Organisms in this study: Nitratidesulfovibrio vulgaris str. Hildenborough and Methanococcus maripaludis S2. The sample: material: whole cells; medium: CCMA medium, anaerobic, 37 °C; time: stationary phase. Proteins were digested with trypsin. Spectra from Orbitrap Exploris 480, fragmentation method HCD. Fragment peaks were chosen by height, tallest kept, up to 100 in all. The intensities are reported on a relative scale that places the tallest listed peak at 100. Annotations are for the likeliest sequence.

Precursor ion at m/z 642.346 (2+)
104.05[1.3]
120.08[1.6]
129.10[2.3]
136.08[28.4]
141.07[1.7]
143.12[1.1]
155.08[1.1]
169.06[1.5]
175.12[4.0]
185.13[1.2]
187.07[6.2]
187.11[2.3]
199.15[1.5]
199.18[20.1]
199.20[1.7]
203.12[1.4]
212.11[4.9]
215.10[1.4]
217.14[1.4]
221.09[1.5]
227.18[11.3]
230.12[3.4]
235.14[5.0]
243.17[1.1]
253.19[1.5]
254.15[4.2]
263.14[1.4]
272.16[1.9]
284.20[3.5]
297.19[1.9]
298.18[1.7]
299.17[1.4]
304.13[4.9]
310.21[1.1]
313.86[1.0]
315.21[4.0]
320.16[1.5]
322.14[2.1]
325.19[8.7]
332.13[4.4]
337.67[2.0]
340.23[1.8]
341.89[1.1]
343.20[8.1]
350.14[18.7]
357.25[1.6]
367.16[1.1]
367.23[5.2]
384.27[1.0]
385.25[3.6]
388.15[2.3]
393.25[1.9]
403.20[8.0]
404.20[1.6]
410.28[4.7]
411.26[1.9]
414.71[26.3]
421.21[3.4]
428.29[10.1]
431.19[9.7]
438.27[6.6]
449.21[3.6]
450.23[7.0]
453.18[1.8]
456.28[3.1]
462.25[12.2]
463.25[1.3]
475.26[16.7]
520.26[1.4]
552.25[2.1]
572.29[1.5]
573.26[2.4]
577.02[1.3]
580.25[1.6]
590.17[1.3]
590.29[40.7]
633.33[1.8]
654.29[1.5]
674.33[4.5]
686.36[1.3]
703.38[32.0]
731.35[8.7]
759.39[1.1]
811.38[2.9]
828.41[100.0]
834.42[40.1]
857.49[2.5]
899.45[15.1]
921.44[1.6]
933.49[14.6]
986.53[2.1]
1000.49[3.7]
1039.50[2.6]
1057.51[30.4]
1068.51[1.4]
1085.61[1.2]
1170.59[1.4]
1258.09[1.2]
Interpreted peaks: y1+ = 175.12, y4+ = 462.25, y6+ = 674.33, y6++ = 337.67, y7+ = 731.35, y8+ = 828.41, y8++ = 414.71, y9+ = 899.45, y9++ = 450.23, y10+ = 1000.49, y11+ = 1057.51, y12+ = 1170.59, b2+ = 227.18, b3+ = 284.20, b4+ = 385.25, b5+ = 456.28, y8-NH3+ = 811.38, y11-H2O+ = 1039.50, b4-H2O+ = 367.23, b5-H2O+ = 438.27, a2+ = 199.18, a4+ = 357.25, a5+ = 428.29, p-H2O++ = 633.33, internal PG = 155.08, internal GTA-H2O = 212.11, internal GTA = 230.12, internal LGT-H2O = 254.15, internal LGT = 272.16, internal LGTA = 343.20, internal PGPD = 367.16, immonium M = 104.05
First choice: LLGTAPGPDGMVR
Confidence in the match: near certain, 99%
Modifications: none
Formula: C55H94N16O17S
Intensity explained: 49%
Cleavages seen: 9 of 12
Protein: TsaA-like domain-containing protein (DVU_0158, Q72FQ5)